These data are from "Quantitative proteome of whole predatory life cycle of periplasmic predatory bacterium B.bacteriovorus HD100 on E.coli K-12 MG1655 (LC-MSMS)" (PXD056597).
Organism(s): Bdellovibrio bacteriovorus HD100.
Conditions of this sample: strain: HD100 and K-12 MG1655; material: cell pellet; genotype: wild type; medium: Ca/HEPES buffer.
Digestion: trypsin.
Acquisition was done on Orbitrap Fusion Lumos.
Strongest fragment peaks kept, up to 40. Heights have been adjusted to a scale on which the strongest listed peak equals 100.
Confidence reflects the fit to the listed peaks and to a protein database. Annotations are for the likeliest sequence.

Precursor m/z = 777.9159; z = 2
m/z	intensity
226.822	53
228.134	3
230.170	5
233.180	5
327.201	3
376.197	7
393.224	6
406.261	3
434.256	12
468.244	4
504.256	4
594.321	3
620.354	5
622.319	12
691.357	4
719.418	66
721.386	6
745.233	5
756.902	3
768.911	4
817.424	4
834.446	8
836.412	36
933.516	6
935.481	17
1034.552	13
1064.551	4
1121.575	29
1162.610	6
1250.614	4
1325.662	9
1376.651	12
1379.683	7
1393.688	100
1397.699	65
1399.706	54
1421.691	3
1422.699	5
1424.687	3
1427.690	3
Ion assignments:
int VQ: 228.134
int VVQ: 327.201
y3-17: 376.197
y3: 393.224
a1: 406.261
b1: 434.256
y4-17: 504.256
a3: 594.321
y5: 620.354
b3: 622.319
y6: 719.418
b4: 721.386
precursor-18(2+): 768.911
y7-17: 817.424
y7: 834.446
b5: 836.412
y8: 933.516
b6: 935.481
b7: 1034.552
y9: 1064.551
y10: 1121.575
b8: 1162.610
Best match: (tmtpro)-EGMVDVVQFAR, 99%
Mods: a TMTpro tag on the N-terminus | Molecular formula: C62[13C]7H112N16[15N]2O20S | Monoisotopic mass: 1553.8197 Da | Matched intensity: 43% | Backbone bonds with an ion: 8 of 10 | Source protein: Acriflavin resistance protein (acrF, Q6MPG6) | Protein positions: 267-277 | Measured neutral mass: 1553.817 Da | Order taken from the database: F9-R11